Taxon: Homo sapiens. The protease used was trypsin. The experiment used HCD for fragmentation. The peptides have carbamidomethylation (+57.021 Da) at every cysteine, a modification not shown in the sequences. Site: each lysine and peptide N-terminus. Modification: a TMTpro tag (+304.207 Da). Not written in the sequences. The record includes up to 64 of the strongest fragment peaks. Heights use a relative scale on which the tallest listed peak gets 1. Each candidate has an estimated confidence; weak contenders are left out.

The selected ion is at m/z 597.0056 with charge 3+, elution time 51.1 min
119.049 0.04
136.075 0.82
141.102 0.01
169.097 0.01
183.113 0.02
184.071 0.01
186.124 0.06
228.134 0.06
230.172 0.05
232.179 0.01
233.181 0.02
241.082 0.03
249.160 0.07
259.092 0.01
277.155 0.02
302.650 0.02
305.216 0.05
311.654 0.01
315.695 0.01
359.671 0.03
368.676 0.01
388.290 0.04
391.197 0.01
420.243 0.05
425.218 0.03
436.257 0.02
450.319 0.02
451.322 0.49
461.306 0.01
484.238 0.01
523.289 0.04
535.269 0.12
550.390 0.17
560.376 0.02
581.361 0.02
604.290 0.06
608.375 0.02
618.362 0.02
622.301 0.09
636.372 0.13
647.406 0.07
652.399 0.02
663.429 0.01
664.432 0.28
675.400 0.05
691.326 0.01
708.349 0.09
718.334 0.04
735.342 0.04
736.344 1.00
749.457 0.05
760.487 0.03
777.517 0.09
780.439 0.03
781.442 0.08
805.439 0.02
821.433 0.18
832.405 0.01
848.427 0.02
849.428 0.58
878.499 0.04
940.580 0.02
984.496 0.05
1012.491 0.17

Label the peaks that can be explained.
136.075 is Y immonium; 228.134 is internal NL; 249.160 is internal LY-CO; 277.155 is internal LY; 305.216 is tag ion; 391.197 is internal NLY; 420.243 is b1; 451.322 is y1; 535.269 is b2; 550.390 is y2; 604.290 is b3-H2O; 622.301 is b3; 647.406 is y3-NH3; 664.432 is y3; 708.349 is a4; 718.334 is b4-H2O; 736.344 is b4; 760.487 is y4-NH3; 777.517 is y4; 821.433 is a5; 832.405 is b5-NH3; 849.428 is b5; 940.580 is y5; 984.496 is a6; 1012.491 is b6

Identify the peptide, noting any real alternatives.
DDSNLYINVK
Match confidence: almost certain, 99%

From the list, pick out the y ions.
y1, y2, y3, y4 and y5.

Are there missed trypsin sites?
No, none.

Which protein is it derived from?
C-1-tetrahydrofolate synthase, cytoplasmic (MTHFD1, P11586), residues 47 to 56.

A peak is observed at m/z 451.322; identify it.
The ion observed at m/z 451.322 is y1. It represents the last residue (K), charge 1+.